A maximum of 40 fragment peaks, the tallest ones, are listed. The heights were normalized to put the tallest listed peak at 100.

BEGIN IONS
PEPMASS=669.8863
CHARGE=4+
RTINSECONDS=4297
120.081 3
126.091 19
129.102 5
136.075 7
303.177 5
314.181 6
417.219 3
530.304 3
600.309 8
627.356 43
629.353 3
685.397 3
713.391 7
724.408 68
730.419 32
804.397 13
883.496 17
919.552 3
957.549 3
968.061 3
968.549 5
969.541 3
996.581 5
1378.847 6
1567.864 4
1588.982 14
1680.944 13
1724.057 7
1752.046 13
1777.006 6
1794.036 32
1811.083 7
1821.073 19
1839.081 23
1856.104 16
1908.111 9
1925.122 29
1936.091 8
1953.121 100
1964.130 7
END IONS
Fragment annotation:
- 303.177: y(3)
- 417.219: y(4)
- 530.304: y(5)
- 627.356: y(6)
- 314.181: y(6) 2+
- 724.408: y(7)
- 1567.864: y(14)
- 1680.944: y(15)
- 1794.036: y(16)
- 1964.130: y(17)
- 600.309: b(5)
- 713.391: b(6)
- 883.496: b(7)
- 996.581: b(8)
- 1378.847: b(11)
- 1588.982: b(13)
- 1752.046: b(14)
- 1839.081: b(15)
- 1953.121: b(16)
- 1777.006: y(16)-NH3
- 120.081: b(2)-NH3 2+
- 1821.073: b(15)-H2O
- 1936.091: b(16)-NH3
- 968.061: b(16)-H2O 2+
- 968.549: b(16)-NH3 2+
- 685.397: a(6)
- 1724.057: a(14)
- 1811.083: a(15)
- 1925.122: a(16)
- 126.091: imm. K(ac)-NH3
- 136.075: imm. Y
Putative peptide: RVESQLK[Acetyl]ILIRPLYSNPPLNGAR
Conf.: 99%
Mods: acetylation on K7 | Molecular formula: C120H202N36O33 | Monoisotopic mass: 2675.5235 Da | Mass error: -2.8 ppm | Protein match: Aspartate aminotransferase, mitochondrial (Got2, P05202) | Residues: 303-325 | Taxon: Mus musculus | Stretches of unproven order: R1-Q5, I10-R11, P12-L13, G21-R23

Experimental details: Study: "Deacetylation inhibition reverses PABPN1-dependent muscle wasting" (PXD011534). Sample organism: Mus musculus. Conditions of this sample: genotype: PABPN1 knockdown (shRNA); extract: acetyl-lysine peptide enrichment. Proteolysis: trypsin. Instrument: Q Exactive.